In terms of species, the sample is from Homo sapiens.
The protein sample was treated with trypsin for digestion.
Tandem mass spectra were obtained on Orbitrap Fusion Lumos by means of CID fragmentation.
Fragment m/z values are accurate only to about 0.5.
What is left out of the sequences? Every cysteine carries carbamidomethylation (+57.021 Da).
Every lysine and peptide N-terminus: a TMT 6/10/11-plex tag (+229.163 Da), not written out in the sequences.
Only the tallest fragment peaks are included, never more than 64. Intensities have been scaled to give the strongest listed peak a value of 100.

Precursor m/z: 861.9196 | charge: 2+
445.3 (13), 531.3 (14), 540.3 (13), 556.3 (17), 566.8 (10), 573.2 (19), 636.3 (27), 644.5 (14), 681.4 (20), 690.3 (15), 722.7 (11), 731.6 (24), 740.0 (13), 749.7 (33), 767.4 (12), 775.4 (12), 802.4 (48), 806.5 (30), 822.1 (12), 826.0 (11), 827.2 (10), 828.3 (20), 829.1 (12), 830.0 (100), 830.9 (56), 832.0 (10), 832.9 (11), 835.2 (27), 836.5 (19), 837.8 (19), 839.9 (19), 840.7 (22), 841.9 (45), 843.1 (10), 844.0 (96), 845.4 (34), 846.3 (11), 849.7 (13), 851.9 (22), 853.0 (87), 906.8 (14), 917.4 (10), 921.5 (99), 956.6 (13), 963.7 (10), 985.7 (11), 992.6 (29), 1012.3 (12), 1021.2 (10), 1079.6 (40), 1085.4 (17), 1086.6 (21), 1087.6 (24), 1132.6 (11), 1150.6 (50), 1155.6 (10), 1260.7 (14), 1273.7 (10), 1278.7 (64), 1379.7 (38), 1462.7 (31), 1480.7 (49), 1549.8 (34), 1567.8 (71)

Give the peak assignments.
445.3 -> y(4); 556.3 -> y(5)-NH3; 573.2 -> y(5); 636.3 -> b(3); 644.5 -> y(6); 802.4 -> y(8); 806.5 -> b(5); 853.0 -> precursor-H2O²⁺; 917.4 -> y(9); 921.5 -> b(6); 992.6 -> b(7); 1079.6 -> b(8); 1087.6 -> y(11); 1132.6 -> b(9)-H2O; 1150.6 -> b(9); 1260.7 -> b(10)-H2O; 1273.7 -> y(12); 1278.7 -> b(10); 1379.7 -> b(11); 1462.7 -> b(12)-H2O; 1480.7 -> b(12); 1549.8 -> b(13)-H2O; 1567.8 -> b(13)

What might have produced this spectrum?
* GYWGLDASAQTTSH - 99%

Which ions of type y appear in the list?
y4, y5, y6, y8, y9, y11 and y12.